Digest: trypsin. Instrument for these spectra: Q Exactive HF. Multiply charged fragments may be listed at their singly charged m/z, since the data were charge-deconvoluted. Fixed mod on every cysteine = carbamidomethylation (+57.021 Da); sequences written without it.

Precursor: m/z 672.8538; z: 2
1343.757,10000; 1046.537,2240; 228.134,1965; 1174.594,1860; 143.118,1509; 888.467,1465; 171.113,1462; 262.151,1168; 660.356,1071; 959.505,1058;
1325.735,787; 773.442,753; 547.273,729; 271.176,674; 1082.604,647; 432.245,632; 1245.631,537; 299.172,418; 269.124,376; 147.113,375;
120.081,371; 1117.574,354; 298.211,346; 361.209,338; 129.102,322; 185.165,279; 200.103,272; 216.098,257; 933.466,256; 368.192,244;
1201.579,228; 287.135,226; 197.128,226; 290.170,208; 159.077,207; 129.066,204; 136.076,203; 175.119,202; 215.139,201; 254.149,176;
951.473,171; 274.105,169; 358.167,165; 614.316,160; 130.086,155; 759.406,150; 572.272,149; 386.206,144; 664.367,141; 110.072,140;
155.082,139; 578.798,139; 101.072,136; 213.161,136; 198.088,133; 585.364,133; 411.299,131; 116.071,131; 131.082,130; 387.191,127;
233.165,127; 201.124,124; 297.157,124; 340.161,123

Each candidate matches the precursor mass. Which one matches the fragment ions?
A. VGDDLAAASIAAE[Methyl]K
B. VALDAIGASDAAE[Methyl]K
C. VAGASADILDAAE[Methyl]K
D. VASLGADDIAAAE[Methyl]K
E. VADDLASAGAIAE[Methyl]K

Answer: C, VAGASADILDAAE[Methyl]K. Matched b and y ions by option: 5 for A, 8 for B, 18 for C, 8 for D and 6 for E.

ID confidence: strong
Assigned peaks: 147.113 is y1; 290.170 is y2; 361.209 is y3; 432.245 is y4; 547.273 is y5; 660.356 is y6; 773.442 is y7; 888.467 is y8; 959.505 is y9; 1046.537 is y10; 1117.574 is y11; 1174.594 is y12; 1245.631 is y13; 171.113 is b2; 228.134 is b3; 299.172 is b4; 386.206 is b5; 572.272 is b7; 129.102 is y1-H2O; 130.086 is y1-NH3; 578.798 is y12-H2O 2+; 614.316 is y13-H2O 2+; 368.192 is b5-H2O; 143.118 is a2; 271.176 is a4; 101.072 is internal AG-CO; 129.066 is internal AG; 131.082 is internal AS-CO; 159.077 is internal AS; 198.088 is internal GAS-H2O; 200.103 is internal AGA; 216.098 is internal GAS; 274.105 is internal SAD; 287.135 is internal AGAS